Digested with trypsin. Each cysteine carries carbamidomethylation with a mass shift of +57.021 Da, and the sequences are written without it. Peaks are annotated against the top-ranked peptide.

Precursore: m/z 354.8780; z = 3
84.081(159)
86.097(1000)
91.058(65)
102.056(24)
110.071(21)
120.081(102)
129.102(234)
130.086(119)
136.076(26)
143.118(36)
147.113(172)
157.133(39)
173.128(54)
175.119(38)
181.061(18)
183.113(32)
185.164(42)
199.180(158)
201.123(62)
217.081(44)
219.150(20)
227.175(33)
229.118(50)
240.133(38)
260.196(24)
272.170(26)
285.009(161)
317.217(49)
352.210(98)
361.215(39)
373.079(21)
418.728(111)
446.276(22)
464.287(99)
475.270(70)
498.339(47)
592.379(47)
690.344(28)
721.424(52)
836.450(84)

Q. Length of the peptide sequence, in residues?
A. 9 residues long.

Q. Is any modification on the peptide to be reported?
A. The answer is no.

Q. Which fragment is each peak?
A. 84.08 -> immonium K-NH3, 86.10 -> immonium L/I, 102.06 -> immonium E, 120.08 -> immonium F, 129.10 -> y1-H2O+, 130.09 -> y1-NH3+, 147.11 -> y1+, 199.18 -> a2+, 201.12 -> int(LD-CO), 227.18 -> b2+, 229.12 -> int(LD), 260.20 -> y2+, 317.22 -> y3+, 352.21 -> y6-H2O++, 361.22 -> y6++, 418.73 -> y7++, 446.28 -> y4-H2O+, 464.29 -> y4+, 475.27 -> y8++, 592.38 -> y5+, 721.42 -> y6+, 836.45 -> y7+

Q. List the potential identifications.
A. LLDEKFGIK (0.99)

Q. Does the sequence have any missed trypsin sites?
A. The peptide has 1, after K5.

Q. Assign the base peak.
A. At m/z 86.097: immonium L/I, corresponding to the immonium ion of leucine or isoleucine.

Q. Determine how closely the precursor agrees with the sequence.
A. We calculate m/z 354.8780, so the error is +0.1 ppm.